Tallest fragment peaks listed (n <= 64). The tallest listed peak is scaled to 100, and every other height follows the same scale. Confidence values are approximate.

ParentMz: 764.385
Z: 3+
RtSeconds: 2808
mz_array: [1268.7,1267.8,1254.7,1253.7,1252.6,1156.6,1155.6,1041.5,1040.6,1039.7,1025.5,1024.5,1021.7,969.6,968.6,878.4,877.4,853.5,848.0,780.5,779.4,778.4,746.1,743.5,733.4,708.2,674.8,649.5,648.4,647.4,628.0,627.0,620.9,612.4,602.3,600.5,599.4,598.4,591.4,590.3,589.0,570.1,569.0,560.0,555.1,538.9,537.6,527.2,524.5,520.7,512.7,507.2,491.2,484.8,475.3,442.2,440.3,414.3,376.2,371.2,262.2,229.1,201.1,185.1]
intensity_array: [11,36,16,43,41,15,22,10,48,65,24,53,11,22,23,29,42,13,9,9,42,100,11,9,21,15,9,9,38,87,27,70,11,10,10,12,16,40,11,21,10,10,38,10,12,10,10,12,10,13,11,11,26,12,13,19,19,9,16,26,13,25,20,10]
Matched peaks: 262.2 -> y2, 491.2 -> y4, 590.3 -> y5, 647.4 -> y6, 778.4 -> y7, 877.4 -> y8, 1024.5 -> y9, 1155.6 -> y10, 1252.6 -> y11, 627.0 -> y11^2+, 440.3 -> b4, 598.4 -> b6, 853.5 -> b9, 968.6 -> b10, 484.8 -> b10^2+, 1039.7 -> b11, 520.7 -> b11^2+, 569.0 -> b12^2+, 1267.8 -> b13, 708.2 -> b14^2+, 560.0 -> b12-H2O^2+, 591.4 -> y5 iso1, 599.4 -> b6 iso1, 648.4 -> y6 iso1, 779.4 -> y7 iso1, 878.4 -> y8 iso1, 1025.5 -> y9 iso1, 1040.6 -> b11 iso1, 1156.6 -> y10 iso1, 1268.7 -> b13 iso1
Rank 1: KVVISAPSADAPMFVMGVNDDK
Match probability: 99%
Mods: none
Chemical formula: C100H163N25O32S2
Backbone bonds with an ion: 13 of 21
Organism: Ruminiclostridium cellulolyticum
Precursor neutral mass: 2290.133 Da

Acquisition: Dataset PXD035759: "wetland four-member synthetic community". Recorded for this sample: organism: Ruminiclostridium cellulolyticum + Desulfovibrio vulgaris + Methanospirillum hungatei + Methanosaeta concilii; strain: H10 + Hildenborough + JF-1 + GP6; material: cells (quad-culture cell pellet); medium: modified VM medium with 10 g/L cellulose. Enzymatic digestion was performed using trypsin. Spectra were acquired by HCD fragmentation; the instrument was LTQ Orbitrap Elite. Fragment tolerance: 0.5 m/z.